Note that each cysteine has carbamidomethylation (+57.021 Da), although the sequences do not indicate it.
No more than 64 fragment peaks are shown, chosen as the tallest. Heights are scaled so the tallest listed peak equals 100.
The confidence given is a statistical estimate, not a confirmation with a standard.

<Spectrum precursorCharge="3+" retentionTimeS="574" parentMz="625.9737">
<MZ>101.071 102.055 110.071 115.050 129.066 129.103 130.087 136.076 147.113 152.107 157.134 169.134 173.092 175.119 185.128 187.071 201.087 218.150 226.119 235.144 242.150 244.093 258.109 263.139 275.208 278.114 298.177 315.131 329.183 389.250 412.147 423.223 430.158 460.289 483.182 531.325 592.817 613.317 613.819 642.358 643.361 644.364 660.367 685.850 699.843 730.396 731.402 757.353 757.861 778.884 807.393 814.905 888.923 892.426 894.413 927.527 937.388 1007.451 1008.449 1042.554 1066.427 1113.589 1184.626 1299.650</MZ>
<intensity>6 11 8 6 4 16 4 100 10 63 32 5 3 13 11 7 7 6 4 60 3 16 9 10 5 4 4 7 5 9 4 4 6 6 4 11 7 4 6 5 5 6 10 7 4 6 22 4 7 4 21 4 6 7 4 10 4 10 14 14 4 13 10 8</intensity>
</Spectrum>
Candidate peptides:
1. VYGGEADAADK(cr)AEAANKK [near certain, 99%]
Mods: crotonylation on K11
Theoretical neutral mass: 1874.9010 Da
Mass error: -0.9 ppm
Backbone bonds with an ion: 16 of 17
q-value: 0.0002
Protein: Fumarate reductase flavoprotein subunit (frdA, P00363)
Protein positions: 580-597
Taxon: Escherichia coli
Precursor neutral mass: 1874.899 Da
Ion assignments:
ion	m/z
y1	147.11
y2	275.21
y3	389.25
y4	460.29
y5	531.33
y6	660.37
y7	731.40
y8	927.53
y9	1042.55
y10	1113.59
y11	1184.63
y11^2+	592.82
y12	1299.65
y13^2+	685.85
y15^2+	778.88
y16^2+	807.39
y17^2+	888.92
b2	263.14
y1-H2O	129.10
y1-NH3	130.09
y6-H2O	642.36
a2	235.14
int. GG	115.05
int. EA-CO	173.09
int. GE	187.07
int. EA	201.09
int. GGE	244.09
int. GEA	258.11
int. YGG	278.11
int. GGEA	315.13
Imm-E	102.06
Imm-Y	136.08

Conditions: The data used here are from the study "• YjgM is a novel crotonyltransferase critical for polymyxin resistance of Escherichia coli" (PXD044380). The sample was sourced from Escherichia coli. Proteolytic enzyme: trypsin. Fragmentation by HCD; spectra measured on Q Exactive.